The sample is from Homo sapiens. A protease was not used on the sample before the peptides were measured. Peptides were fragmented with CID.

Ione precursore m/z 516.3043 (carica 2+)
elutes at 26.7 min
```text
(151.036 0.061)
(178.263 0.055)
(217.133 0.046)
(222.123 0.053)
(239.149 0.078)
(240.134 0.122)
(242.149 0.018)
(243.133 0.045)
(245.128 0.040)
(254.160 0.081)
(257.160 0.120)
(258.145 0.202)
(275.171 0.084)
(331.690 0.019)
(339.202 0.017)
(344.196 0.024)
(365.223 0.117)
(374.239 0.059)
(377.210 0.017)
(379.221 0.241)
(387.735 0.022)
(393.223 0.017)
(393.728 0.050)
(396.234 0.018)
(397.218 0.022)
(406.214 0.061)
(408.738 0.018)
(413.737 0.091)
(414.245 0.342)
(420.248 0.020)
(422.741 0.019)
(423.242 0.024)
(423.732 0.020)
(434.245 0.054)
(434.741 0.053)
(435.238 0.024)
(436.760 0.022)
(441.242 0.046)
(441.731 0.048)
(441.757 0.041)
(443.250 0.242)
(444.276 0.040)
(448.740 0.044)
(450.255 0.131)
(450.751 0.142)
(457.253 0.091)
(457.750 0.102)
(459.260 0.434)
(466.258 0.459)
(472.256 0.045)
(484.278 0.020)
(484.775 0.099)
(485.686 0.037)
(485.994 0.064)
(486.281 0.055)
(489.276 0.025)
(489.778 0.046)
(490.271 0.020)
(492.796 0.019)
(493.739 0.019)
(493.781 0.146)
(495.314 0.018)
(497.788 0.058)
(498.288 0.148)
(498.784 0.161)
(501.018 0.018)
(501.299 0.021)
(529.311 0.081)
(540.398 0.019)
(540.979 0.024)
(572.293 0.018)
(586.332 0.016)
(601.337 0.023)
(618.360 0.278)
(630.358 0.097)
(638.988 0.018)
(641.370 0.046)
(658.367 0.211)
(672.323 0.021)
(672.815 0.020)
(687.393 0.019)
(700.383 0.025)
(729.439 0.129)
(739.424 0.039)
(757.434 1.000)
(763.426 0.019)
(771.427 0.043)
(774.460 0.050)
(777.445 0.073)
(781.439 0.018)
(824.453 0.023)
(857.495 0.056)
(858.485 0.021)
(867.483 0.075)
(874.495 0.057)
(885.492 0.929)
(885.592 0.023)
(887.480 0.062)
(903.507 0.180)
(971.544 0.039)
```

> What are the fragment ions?
275.171 -> y2 +QK, 374.239 -> y3 +V, 618.360 -> y5 +PF, 774.460 -> y6 +R, 387.735 -> y6²⁺, 444.276 -> y7²⁺ +L, 258.145 -> b3 +GSL, 414.245 -> b4 +R, 658.367 -> b6 +PF, 757.434 -> b7 +V, 379.221 -> b7²⁺, 885.492 -> b8 +Q, 443.250 -> b8²⁺, 257.160 -> y2-H2O, 601.337 -> y5-NH3, 240.134 -> b3-H2O, 396.234 -> b4-H2O, 397.218 -> b4-NH3, 739.424 -> b7-H2O, 867.483 -> b8-H2O, 434.245 -> b8-H2O²⁺, 434.741 -> b8-NH3²⁺, 729.439 -> a7, 857.495 -> a8, 217.133 -> int. PF-CO, 245.128 -> int. PF, 254.160 -> int. RP, 344.196 -> int. PFV, 472.256 -> int. PFVQ

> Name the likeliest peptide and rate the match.
GSLRPFVQK
Probability correct: 0.99
Other contenders: n/a

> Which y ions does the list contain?
y2, y3, y5, y6 and y7.

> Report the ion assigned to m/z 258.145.
Identity of m/z 258.145: b3 - the first 3 residues (GSL), charge 1+.

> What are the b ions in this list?
b3, b4, b6, b7 and b8.

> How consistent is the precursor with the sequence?
The deviation from the calculated m/z of 516.3035 is +1.6 ppm.